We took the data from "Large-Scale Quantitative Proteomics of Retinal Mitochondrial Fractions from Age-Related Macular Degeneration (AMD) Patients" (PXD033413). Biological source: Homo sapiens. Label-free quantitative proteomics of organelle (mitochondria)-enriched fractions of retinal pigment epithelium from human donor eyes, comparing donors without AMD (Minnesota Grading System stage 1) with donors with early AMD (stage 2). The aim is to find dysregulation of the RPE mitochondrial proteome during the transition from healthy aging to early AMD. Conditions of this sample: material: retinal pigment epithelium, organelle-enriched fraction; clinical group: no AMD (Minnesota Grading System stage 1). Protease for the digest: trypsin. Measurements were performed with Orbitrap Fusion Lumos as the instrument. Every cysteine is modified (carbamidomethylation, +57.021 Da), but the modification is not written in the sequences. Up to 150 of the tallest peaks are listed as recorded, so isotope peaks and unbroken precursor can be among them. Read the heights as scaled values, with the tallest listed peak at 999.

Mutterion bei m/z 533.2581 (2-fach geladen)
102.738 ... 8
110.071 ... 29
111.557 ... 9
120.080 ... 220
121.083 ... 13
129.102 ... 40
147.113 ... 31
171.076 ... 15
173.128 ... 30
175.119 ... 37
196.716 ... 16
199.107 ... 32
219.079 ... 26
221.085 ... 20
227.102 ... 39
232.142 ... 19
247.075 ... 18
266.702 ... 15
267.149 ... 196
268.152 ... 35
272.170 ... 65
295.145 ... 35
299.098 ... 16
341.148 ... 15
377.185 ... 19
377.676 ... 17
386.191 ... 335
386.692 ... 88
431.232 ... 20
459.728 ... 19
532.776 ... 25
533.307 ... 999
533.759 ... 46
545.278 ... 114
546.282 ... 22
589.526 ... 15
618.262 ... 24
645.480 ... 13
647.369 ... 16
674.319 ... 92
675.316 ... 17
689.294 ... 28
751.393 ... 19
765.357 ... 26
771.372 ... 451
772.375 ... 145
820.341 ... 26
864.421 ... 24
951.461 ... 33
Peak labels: 120.080: Imm-F | 121.083: Imm-F isotope | 175.119: y1+ | 199.107: int. PE-CO | 227.102: int. PE | 232.142: y2+ | 267.149: a2+ | 268.152: a2+ isotope | 295.145: b2+ | 341.148: int. PEN | 377.185: y7-H2O++ | 377.676: y7-NH3++ | 386.191: y7++ | 386.692: y7++ isotope | 431.232: y4+ | 459.728: y8++ | 545.278: y5+ | 546.282: y5+ isotope | 618.262: b5-NH3+ | 674.319: y6+ | 689.294: b6-NH3+ | 771.372: y7+ | 772.375: y7+ isotope
Best hit: FFPENAQGR
Est. probability: 99%
PTMs: none
Molecular formula: C48H68N14O14
Calculated mass: 1064.5039 Da
Error: -2.2 ppm
Explained intensity: 56%
Cleavages seen: 7 of 8
From protein: Cytochrome P450 4V2 (CYP4V2, Q6ZWL3)
Protein positions: 444-452
Neutral mass: 1064.502 Da